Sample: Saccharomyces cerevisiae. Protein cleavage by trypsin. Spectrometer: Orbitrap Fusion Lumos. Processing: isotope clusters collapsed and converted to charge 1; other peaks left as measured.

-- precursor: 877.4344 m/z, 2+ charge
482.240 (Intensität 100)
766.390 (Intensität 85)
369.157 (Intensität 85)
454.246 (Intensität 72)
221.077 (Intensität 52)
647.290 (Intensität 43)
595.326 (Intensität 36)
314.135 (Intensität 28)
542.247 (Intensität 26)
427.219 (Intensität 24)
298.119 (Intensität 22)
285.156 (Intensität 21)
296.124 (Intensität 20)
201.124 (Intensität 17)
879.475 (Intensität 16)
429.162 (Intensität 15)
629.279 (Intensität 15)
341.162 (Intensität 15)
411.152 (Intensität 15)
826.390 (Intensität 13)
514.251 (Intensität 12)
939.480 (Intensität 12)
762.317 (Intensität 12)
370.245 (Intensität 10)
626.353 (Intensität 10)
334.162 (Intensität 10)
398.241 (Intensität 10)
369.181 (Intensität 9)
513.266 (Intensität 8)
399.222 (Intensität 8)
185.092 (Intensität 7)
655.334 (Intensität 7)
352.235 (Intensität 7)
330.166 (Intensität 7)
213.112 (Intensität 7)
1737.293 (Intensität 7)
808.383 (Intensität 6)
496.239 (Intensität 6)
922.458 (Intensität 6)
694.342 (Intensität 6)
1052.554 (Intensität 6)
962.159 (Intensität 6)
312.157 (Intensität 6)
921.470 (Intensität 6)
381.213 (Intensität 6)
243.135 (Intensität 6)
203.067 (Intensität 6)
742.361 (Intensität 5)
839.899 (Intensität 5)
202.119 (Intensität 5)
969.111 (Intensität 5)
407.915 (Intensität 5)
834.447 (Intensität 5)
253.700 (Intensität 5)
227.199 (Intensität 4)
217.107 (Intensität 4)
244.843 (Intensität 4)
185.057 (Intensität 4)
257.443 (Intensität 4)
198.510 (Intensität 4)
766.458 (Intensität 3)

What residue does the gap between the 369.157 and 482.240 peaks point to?
The residue mass of leucine or isoleucine (L/I) is 113.084, which matches the gap of 113.083.

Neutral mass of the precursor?
Neutral mass: 1752.854 Da; formula: (m/z − 1.00728) × 2.

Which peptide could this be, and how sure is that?
1) [-17.0265]-QWAIINGIIDPSELSD (99%)

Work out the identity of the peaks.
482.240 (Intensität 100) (b4)
766.390 (Intensität 85) (b7)
369.157 (Intensität 85) (b3)
454.246 (Intensität 72) (a4)
221.077 (Intensität 52) (y2)
647.290 (Intensität 43) (y6)
595.326 (Intensität 36) (b5)
314.135 (Intensität 28) (int(PSE))
542.247 (Intensität 26) (none)
427.219 (Intensität 24) (int(PSEL))
298.119 (Intensität 22) (b2)
285.156 (Intensität 21) (int(ING))
296.124 (Intensität 20) (int(PSE-H2O))
201.124 (Intensität 17) (int(LS))
879.475 (Intensität 16) (b8)
429.162 (Intensität 15) (int(DPSE))
629.279 (Intensität 15) (y6-H2O)
341.162 (Intensität 15) (a3)
411.152 (Intensität 15) (none)
826.390 (Intensität 13) (none)
514.251 (Intensität 12) (int(PSELS))
939.480 (Intensität 12) (none)
762.317 (Intensität 12) (y7)
370.245 (Intensität 10) (none)
626.353 (Intensität 10) (none)
334.162 (Intensität 10) (y3)
398.241 (Intensität 10) (int(IING))
369.181 (Intensität 9) (none)
513.266 (Intensität 8) (none)
399.222 (Intensität 8) (int(GIID))
185.092 (Intensität 7) (int(PS))
655.334 (Intensität 7) (none)
352.235 (Intensität 7) (none)
330.166 (Intensität 7) (int(SEL))
213.112 (Intensität 7) (none)
1737.293 (Intensität 7) (none)
808.383 (Intensität 6) (none)
496.239 (Intensität 6) (none)
922.458 (Intensität 6) (none)
694.342 (Intensität 6) (none)
1052.554 (Intensität 6) (none)
962.159 (Intensität 6) (none)
312.157 (Intensität 6) (int(SEL-H2O))
921.470 (Intensität 6) (none)
381.213 (Intensität 6) (none)
243.135 (Intensität 6) (int(EL))
203.067 (Intensität 6) (y2-H2O)
742.361 (Intensität 5) (none)
839.899 (Intensität 5) (none)
202.119 (Intensität 5) (none)
969.111 (Intensität 5) (none)
407.915 (Intensität 5) (none)
834.447 (Intensität 5) (none)
253.700 (Intensität 5) (none)
227.199 (Intensität 4) (none)
217.107 (Intensität 4) (none)
244.843 (Intensität 4) (none)
185.057 (Intensität 4) (none)
257.443 (Intensität 4) (none)
198.510 (Intensität 4) (none)
766.458 (Intensität 3) (none)

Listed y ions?
y2, y3, y6 and y7.

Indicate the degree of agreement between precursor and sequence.
From the calculated m/z, 877.4358, an error of -1.6 ppm follows.